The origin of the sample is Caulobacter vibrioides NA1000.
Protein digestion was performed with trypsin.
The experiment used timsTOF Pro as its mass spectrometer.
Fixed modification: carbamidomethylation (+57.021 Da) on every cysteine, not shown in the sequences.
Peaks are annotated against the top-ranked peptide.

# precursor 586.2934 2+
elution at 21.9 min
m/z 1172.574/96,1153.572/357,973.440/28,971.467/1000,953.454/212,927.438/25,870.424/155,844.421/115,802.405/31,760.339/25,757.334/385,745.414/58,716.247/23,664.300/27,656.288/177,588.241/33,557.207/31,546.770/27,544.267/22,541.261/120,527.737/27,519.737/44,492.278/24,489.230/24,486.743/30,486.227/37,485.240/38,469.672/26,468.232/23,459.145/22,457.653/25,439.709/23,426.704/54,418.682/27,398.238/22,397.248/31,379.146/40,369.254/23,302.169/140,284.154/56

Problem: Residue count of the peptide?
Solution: 11 amino acid residues.

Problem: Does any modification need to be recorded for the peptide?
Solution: Modifications to report: none.

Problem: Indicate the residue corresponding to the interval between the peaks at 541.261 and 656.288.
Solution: With a residue mass of 115.027, aspartate (D) matches the gap of 115.027.

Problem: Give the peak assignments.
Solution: y5 (541.26), y6 (656.29), y7 (757.33), y8 (870.42), y9 (971.47), b3 (302.17), y8-H2O 2+ (426.70), y9-H2O (953.45), b4-H2O (397.25)

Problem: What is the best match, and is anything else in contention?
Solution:
#1 TVTLTDGSSYK (prob. 0.99)

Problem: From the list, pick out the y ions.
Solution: y5, y6, y7, y8 and y9.

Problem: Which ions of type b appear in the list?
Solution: b3.